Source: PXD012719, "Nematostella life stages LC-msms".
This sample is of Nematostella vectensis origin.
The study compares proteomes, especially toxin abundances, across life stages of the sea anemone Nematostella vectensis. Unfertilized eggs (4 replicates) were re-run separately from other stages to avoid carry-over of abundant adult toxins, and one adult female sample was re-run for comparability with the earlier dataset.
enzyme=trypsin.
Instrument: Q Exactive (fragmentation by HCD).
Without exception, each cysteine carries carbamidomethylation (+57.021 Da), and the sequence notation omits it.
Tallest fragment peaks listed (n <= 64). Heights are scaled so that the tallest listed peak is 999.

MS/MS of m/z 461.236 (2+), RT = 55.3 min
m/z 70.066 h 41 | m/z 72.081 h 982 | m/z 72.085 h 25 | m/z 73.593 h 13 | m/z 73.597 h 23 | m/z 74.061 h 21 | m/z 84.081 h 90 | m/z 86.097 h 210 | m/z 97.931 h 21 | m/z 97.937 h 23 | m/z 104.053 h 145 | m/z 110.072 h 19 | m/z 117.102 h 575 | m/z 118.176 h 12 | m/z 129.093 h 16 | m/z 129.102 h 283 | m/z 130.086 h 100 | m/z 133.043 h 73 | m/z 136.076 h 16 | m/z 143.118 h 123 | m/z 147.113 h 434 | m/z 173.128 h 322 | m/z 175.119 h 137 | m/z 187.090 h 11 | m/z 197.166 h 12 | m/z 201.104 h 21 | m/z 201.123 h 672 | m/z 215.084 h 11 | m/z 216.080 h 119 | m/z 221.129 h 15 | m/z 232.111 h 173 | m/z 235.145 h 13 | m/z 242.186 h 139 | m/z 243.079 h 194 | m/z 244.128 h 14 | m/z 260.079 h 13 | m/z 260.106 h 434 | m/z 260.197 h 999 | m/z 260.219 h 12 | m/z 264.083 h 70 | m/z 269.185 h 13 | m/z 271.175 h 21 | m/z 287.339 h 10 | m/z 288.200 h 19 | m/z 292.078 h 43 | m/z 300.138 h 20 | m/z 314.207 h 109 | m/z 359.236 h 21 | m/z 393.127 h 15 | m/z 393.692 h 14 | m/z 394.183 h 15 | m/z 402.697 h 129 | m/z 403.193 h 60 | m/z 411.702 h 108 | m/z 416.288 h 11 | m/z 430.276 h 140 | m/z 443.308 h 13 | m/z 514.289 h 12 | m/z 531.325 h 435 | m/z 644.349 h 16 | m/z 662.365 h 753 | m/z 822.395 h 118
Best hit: VCMTAALR - confident, 99%
PTMs: only the fixed ones; Elemental formula: C37H68N12O11S2; Matched intensity: 47%; Bond coverage: 7 of 7; Order not fixed by the main ion series: none
Labelled peaks: [(72.081, "imm V"), (74.061, "imm T"), (86.097, "imm L/I"), (104.053, "imm M"), (133.043, "imm C(cam)"), (175.119, "y1"), (232.111, "a2"), (244.128, "int(TAA)"), (260.106, "b2"), (264.083, "int(CM-CO)"), (271.175, "y2-NH3"), (288.200, "y2"), (292.078, "int(CM)"), (359.236, "y3"), (393.127, "int(CMT)"), (402.697, "y7-H2O++"), (411.702, "y7++"), (430.276, "y4"), (531.325, "y5"), (644.349, "y6-H2O"), (662.365, "y6"), (822.395, "y7")]